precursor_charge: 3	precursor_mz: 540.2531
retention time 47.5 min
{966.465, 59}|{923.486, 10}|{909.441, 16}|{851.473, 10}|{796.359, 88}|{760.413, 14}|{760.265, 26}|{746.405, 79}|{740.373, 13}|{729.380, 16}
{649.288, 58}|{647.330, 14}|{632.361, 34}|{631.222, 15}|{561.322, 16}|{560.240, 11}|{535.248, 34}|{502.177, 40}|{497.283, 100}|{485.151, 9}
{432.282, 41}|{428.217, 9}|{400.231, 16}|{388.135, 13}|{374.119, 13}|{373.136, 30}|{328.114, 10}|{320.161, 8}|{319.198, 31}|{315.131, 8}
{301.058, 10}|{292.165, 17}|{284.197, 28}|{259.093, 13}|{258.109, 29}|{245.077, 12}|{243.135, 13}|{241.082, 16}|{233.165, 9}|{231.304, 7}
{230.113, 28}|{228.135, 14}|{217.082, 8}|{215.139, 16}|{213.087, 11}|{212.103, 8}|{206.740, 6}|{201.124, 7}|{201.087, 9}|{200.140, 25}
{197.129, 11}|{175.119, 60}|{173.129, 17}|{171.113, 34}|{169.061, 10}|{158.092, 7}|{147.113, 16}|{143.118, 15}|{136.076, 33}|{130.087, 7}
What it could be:
1. [Carbamidomethyl]-AEDEEEINAELTAK - 70%
2. another sequence or form - 30%
What each peak is:
{966.465, 59} [unassigned]|{923.486, 10} [unassigned]|{909.441, 16} [unassigned]|{851.473, 10} [unassigned]|{796.359, 88} [unassigned]|{760.413, 14} [unassigned]|{760.265, 26} [b6]|{746.405, 79} [y7]|{740.373, 13} [unassigned]|{729.380, 16} [y7-NH3]
{649.288, 58} [unassigned]|{647.330, 14} [unassigned]|{632.361, 34} [y6]|{631.222, 15} [b5]|{561.322, 16} [y5]|{560.240, 11} [unassigned]|{535.248, 34} [unassigned]|{502.177, 40} [b4]|{497.283, 100} [unassigned]|{485.151, 9} [unassigned]
{432.282, 41} [y4]|{428.217, 9} [int. EINA]|{400.231, 16} [unassigned]|{388.135, 13} [int. EEE]|{374.119, 13} [int. EDE]|{373.136, 30} [b3]|{328.114, 10} [unassigned]|{320.161, 8} [unassigned]|{319.198, 31} [y3]|{315.131, 8} [int. NAE]
{301.058, 10} [unassigned]|{292.165, 17} [unassigned]|{284.197, 28} [unassigned]|{259.093, 13} [unassigned]|{258.109, 29} [b2]|{245.077, 12} [unassigned]|{243.135, 13} [unassigned]|{241.082, 16} [unassigned]|{233.165, 9} [unassigned]|{231.304, 7} [unassigned]
{230.113, 28} [a2]|{228.135, 14} [unassigned]|{217.082, 8} [unassigned]|{215.139, 16} [unassigned]|{213.087, 11} [unassigned]|{212.103, 8} [unassigned]|{206.740, 6} [unassigned]|{201.124, 7} [y2-NH3]|{201.087, 9} [unassigned]|{200.140, 25} [y2-H2O]
{197.129, 11} [unassigned]|{175.119, 60} [unassigned]|{173.129, 17} [unassigned]|{171.113, 34} [unassigned]|{169.061, 10} [unassigned]|{158.092, 7} [unassigned]|{147.113, 16} [y1]|{143.118, 15} [unassigned]|{136.076, 33} [unassigned]|{130.087, 7} [y1-NH3]

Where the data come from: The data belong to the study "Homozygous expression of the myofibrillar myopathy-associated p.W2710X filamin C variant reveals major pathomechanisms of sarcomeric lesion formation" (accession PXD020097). Sample origin: Mus musculus. Sample conditions: material: soleus muscle fiber sarcoplasm, laser-microdissected; extract: tryptic digest. Proteolysis: trypsin. MS/MS acquired on Q Exactive.